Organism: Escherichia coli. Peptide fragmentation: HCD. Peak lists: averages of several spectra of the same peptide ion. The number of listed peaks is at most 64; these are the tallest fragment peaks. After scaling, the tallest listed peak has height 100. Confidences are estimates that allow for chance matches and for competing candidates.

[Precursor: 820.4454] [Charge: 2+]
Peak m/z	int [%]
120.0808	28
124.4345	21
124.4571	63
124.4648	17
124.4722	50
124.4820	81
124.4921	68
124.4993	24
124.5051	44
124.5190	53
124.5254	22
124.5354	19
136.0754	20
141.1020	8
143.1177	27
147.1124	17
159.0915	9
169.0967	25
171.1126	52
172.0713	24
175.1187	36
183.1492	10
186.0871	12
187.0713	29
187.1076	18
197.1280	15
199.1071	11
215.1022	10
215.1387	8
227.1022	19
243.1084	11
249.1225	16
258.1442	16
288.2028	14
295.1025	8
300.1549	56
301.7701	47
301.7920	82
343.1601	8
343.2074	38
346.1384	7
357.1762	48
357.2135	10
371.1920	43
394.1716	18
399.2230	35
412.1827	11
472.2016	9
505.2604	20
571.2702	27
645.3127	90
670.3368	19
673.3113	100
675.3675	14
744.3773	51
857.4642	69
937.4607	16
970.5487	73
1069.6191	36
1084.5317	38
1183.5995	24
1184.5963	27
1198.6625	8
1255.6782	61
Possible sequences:
1) ADVVGEVILVGNMPAR | 99%
Mods: none; Elemental formula: C71H122N20O22S; Bonds covered: 10 of 15; Protein: Macrolide export ATP-binding/permease protein MacB (macB, P75831); Residues: 417-432; Organism: Escherichia coli; Stretches of unproven order: A1-D2, G11-M13, P14-A15
Fragment matches: 175.1187 [y_1], 343.2074 [y_3], 645.3127 [y_6], 744.3773 [y_7], 857.4642 [y_8], 970.5487 [y_9], 1069.6191 [y_10], 1198.6625 [y_11], 1255.6782 [y_12], 187.0713 [b_2], 571.2702 [b_6], 670.3368 [b_7], 258.1442 [a_3], 371.1920 [internal DVVG], 399.2230 [internal GEVI]